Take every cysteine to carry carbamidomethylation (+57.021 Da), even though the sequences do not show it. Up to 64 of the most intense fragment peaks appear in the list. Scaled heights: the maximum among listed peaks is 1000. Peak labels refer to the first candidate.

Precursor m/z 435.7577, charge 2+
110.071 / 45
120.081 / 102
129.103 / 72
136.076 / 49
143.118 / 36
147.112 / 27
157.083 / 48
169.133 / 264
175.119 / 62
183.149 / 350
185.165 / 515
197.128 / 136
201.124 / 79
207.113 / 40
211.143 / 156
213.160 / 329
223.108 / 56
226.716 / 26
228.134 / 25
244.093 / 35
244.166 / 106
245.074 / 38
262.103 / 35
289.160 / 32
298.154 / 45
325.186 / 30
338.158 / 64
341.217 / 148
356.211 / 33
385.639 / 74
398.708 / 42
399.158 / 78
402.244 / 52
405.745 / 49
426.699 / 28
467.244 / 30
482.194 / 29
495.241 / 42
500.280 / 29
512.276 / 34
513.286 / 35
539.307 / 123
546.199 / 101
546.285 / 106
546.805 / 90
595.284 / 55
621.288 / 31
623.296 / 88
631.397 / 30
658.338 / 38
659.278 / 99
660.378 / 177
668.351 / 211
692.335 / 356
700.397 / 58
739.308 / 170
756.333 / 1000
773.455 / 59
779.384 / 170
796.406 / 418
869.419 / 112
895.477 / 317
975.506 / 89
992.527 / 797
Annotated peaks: 120.081 is imm F, 129.103 is y1-H2O+, 147.112 is y1+, 183.149 is a2+, 211.143 is b2+, 244.166 is y2+, 341.217 is y3+, 660.378 is y6+, 773.455 is y7+
Best candidate: PIFTAPPK
Est. probability: 0.60
Neutral mass: 869.501 Da

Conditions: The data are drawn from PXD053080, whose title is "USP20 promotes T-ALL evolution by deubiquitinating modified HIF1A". Species of origin: Homo sapiens. Recorded for this sample: material: cell lysate immunoprecipitate; genotype: USP20-Flag overexpression; treatment: anti-Flag (USP20-Flag) pull-down. Protease for the digest: trypsin. MS/MS acquired on Orbitrap Exploris 480. The software merged each recognised isotope cluster into one peak at charge 1.